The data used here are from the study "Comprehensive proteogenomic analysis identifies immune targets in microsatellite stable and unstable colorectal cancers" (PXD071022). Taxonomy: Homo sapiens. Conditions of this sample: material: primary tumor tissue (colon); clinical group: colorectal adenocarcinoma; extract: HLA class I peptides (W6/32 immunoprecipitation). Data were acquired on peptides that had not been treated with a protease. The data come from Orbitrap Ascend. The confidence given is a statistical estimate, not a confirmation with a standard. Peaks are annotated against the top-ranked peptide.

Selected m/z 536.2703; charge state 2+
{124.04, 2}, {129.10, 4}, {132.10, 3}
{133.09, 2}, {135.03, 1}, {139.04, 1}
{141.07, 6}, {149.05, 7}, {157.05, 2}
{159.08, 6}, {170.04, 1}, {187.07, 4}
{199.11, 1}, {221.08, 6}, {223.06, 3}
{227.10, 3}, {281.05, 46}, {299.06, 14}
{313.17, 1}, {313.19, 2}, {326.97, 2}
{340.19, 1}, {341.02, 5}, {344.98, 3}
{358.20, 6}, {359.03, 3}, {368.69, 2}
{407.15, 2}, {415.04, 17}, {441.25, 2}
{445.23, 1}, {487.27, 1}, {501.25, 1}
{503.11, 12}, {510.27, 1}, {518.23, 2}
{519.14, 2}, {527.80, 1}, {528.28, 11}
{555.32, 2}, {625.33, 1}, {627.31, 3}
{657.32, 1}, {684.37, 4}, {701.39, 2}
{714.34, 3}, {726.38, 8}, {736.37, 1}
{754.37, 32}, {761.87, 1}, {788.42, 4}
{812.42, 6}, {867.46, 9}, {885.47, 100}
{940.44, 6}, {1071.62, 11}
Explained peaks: 132.10 = y1 | 159.08 = a2 | 187.07 = b2 | 313.19 = internal PSK | 340.19 = y3-H2O | 358.20 = y3 | 441.25 = internal PSKGA | 445.23 = y4 | 528.28 = internal PSKGAS | 627.31 = b7 | 701.39 = y7 | 714.34 = b8 | 788.42 = y8 | 867.46 = y9-H2O | 885.47 = y9 | 940.44 = b10
Proposed sequence: GEPSKGASPEL 99%
Modified residues: none; Formula: C45H74N12O18; Calculated mass: 1070.5244 Da; Mass error: +1.5 ppm; Share of listed intensity explained: 42%; Source protein: Actin filament-associated protein 1-like 1 (AFAP1L1, Q8TED9); Position in protein: 91-101; Residues the ladder does not order: G1-E2, K5-A7, P9-E10